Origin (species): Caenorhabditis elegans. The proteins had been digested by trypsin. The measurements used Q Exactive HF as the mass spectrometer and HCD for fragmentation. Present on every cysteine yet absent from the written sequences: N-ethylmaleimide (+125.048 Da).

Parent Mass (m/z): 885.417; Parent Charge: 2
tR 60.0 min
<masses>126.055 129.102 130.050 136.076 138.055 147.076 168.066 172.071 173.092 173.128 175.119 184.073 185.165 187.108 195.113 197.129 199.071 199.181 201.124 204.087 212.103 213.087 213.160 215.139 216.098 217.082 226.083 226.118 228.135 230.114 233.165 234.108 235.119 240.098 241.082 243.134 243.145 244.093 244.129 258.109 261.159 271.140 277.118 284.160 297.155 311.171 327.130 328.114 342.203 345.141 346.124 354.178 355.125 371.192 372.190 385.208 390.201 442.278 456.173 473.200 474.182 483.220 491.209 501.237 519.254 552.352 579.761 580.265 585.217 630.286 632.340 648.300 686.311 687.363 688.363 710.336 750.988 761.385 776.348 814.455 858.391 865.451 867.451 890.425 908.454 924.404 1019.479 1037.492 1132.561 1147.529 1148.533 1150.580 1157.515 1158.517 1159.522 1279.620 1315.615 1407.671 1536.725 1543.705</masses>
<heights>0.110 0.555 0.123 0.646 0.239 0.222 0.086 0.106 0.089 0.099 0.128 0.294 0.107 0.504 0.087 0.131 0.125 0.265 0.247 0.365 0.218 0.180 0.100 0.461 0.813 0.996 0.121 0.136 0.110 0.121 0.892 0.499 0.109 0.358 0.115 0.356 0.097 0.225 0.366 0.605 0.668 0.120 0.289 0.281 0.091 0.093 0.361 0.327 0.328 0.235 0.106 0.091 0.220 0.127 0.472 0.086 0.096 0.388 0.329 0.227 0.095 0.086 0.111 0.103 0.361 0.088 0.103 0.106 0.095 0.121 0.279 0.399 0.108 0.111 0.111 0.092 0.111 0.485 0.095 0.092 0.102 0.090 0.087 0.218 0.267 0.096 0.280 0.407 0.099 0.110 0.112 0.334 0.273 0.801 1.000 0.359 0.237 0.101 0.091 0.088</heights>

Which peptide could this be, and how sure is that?
IFEK(gg)EFELEQENT
Assignment confidence: 99%

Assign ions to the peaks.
[(216.10, "y2-H2O"), (217.08, "y2-NH3"), (233.17, "a2"), (234.11, "y2"), (243.15, "b2-H2O"), (261.16, "b2"), (345.14, "y3-H2O"), (346.12, "y3-NH3"), (371.19, "int. LEQ"), (372.19, "b3-H2O"), (390.20, "b3"), (473.20, "y4-H2O"), (474.18, "y4-NH3"), (491.21, "y4"), (519.25, "b7 2+"), (632.34, "b4"), (648.30, "int. FEK(gg)E"), (761.39, "b5"), (908.45, "b6"), (1019.48, "b7-H2O"), (1037.49, "b7"), (1132.56, "b8-H2O"), (1150.58, "b8"), (1279.62, "b9"), (1407.67, "b10"), (1536.73, "b11")]

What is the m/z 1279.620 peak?
The ion at m/z 1279.620 is b9, corresponding to the first 9 residues (IFEKEFELE), charge 1+.